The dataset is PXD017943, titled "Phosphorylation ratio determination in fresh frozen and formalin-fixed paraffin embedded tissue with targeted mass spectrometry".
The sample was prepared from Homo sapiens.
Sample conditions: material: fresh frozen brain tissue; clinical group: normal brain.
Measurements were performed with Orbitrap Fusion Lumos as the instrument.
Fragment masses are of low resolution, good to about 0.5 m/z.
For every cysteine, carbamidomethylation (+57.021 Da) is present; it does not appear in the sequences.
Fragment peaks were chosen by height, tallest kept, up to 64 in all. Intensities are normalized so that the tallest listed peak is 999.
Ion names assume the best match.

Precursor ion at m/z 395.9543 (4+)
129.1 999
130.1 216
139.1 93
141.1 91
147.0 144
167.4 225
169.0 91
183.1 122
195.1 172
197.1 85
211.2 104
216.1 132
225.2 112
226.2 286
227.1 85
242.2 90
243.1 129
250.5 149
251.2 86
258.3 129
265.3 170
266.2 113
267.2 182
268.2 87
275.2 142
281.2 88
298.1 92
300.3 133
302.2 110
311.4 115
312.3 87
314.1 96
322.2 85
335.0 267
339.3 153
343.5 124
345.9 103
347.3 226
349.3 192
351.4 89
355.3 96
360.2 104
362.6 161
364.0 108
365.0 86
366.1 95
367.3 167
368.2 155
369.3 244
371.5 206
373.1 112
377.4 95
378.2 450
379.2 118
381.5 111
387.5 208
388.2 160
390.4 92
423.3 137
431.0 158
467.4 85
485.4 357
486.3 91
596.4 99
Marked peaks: 147.0: y1+ +K; 275.2: y2+ +K; 485.4: y4+ +PL; 225.2: b2+ +HS; 129.1: y1-H2O+; 197.1: a2+; 486.3: y4+ isotope
Likeliest peptide: HSHS[+79.9663]PASSPKPLKK
Probability: 0.85
Other possibilities: HS[+79.9663]HSPASSPKPLKK (0.10)
Mods: phosphorylation on S4; Elemental formula: C66H110N21O22P; Share of listed intensity explained: 20%; Bonds covered: 4 of 13; Order taken from the database: H1-S2, H3-K10, P11-L12